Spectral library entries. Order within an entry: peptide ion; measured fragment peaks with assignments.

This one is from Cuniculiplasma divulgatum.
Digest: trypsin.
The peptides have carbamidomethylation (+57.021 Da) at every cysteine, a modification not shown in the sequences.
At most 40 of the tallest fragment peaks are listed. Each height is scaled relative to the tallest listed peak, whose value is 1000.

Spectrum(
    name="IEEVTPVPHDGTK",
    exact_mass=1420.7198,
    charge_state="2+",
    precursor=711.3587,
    msms=[(72.077,133),(84.041,159),(86.093,270),(169.131,112),(175.115,260),(183.109,104),(201.120,282),(215.136,439,"a2"),(231.096,109),(235.115,114),(243.133,279,"b2"),(259.089,112),(278.111,157),(327.664,92,"y6^2+"),(372.174,164,"b3"),(374.816,83),(420.207,331,"y4"),(425.723,164,"y8^2+"),(443.284,109),(445.296,90),(451.228,142),(460.250,106),(476.247,257,"y9^2+"),(490.226,423),(514.222,85),(557.267,138,"y5"),(628.342,189),(636.313,132,"y6-H2O"),(653.290,359),(653.374,1000),(654.319,951),(654.322,128,"y6"),(655.327,497),(700.870,334),(766.373,88),(801.414,218),(844.513,178),(850.447,735,"y8"),(951.492,104,"y9"),(1179.604,216,"y11")]
)
Conf.: probable